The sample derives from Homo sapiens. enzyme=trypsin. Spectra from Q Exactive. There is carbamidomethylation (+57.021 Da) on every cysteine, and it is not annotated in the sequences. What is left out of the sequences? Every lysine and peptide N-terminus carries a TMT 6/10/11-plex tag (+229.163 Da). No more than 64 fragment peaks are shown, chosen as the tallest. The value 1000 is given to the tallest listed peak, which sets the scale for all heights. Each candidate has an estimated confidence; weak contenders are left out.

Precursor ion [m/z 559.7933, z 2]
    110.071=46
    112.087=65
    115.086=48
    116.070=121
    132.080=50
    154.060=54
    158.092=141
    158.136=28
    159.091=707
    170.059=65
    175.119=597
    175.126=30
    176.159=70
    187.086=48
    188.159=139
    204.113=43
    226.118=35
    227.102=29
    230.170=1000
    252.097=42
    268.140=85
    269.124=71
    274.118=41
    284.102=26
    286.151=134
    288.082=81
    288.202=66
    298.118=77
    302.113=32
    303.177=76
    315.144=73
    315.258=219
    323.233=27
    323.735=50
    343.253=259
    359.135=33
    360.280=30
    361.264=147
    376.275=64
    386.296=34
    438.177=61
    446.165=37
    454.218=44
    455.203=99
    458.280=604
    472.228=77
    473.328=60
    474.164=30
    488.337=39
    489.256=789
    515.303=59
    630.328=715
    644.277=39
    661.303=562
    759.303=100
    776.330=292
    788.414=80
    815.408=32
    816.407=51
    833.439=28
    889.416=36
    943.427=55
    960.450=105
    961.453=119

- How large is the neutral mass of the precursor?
  It is 1117.572 Da, since (m/z − 1.00728) × 2 gives that value.

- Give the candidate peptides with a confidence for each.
  IN(deam)GDWQR
Est. probability: 99%

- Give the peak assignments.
  imm. R-NH3 112.09, y1-NH3 158.09, imm. W 159.09, y1 175.12, whole tag 230.17, int. DW-CO 274.12, y2-NH3 286.15, int. N(deam)GD 288.08, int. DW 302.11, y2 303.18, int. WQ 315.14, a1 315.26, b1 343.25, int. GDW 359.14, b2 458.28, y3-NH3 472.23, int. N(deam)GDW 474.16, y3 489.26, b3 515.30, b4 630.33, y5-NH3 644.28, y5 661.30, y6-NH3 759.30, y6 776.33, a5 788.41, b5 816.41

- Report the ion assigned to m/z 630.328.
  What appears at m/z 630.328 is b4, namely the first 4 residues (INGD), charge 1+.

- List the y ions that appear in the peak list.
  y1, y2, y3, y5 and y6.

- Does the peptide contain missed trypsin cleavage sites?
  Count: 0.